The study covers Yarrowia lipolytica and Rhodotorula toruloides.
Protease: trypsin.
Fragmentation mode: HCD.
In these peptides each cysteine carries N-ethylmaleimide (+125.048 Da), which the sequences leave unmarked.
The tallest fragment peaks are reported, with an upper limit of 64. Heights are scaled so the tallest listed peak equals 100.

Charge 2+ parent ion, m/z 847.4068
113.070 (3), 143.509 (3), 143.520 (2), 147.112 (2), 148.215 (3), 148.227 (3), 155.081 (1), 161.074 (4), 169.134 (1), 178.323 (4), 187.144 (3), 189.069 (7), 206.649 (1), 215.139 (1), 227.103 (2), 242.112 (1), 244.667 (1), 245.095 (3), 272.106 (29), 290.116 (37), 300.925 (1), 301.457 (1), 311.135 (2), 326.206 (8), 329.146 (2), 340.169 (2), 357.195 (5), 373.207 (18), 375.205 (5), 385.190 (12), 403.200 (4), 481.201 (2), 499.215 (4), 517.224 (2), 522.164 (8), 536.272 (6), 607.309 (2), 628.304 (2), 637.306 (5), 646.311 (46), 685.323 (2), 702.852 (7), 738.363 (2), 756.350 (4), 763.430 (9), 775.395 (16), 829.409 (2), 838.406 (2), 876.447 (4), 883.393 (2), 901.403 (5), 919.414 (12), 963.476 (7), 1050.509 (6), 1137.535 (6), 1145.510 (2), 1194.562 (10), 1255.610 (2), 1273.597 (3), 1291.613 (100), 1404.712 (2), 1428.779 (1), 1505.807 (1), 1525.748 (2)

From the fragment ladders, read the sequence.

Precursor m/z 847.4068, charge 2+, neutral mass 1692.799 Da.

Beginning at water plus a proton (19.018), read the y ions from the C-terminus:
y1 147.112: +128.094 = K
y3 373.207: +226.095 = a mass that would fit E + P
y4 536.272: +163.065 = Y
y5 607.309: +71.037 = A
y7 775.395: +168.086 = a mass that would fit A + P
y8 876.447: +101.052 = T
y9 963.476: +87.029 = S
y10 1050.509: +87.033 = S
y11 1137.535: +87.026 = S
y12 1194.562: +57.027 = G
y13 1291.613: +97.051 = P
From the final y ion to the whole peptide (MH+): 402.19 = an unread stretch

Reading from the N-terminal end, the b series starts at a proton (1.007):
b2 189.069: +188.062 = a mass that would fit G + M, or S + T
b3 290.116: +101.047 = T
b4 403.200: +113.084 = L/I
b? 919.414: +516.214 = an unread stretch

Partial sequence: [188.062 Da]TLPGSSST[168.086 Da]AY[226.095 Da]K. Leu and Ile weigh the same, so both are written L.

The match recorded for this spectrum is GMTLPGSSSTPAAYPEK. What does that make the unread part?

- GM: calculated 188.062, observed 188.062
- PA: calculated 168.090, observed 168.086
- PE: calculated 226.095, observed 226.095
The peptide's calculated mass is 1692.803 Da.

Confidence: very strong, 99%
Matched peaks:
1291.613  y13
646.311  y13^2+
290.116  b3
272.106  b3-18
373.207  y3
775.395  y7
385.190  b4-18
919.414  b10
1194.562  y12
189.069  b2
963.476  y9
702.852  y14^2+
1050.509  y10
536.272  y4
1137.535  y11
637.306  y13-18^2+
375.205  a4
901.403  b10-18
403.200  b4
161.074  a2
876.447  y8
187.144  TL-28 internal
1273.597  y13-18
838.406  parent-18^2+
227.103  PE internal
147.112  y1
329.146  PGSS internal
517.224  PGSSST internal
607.309  y5
242.112  PGS internal
215.139  TL internal
155.081  PG internal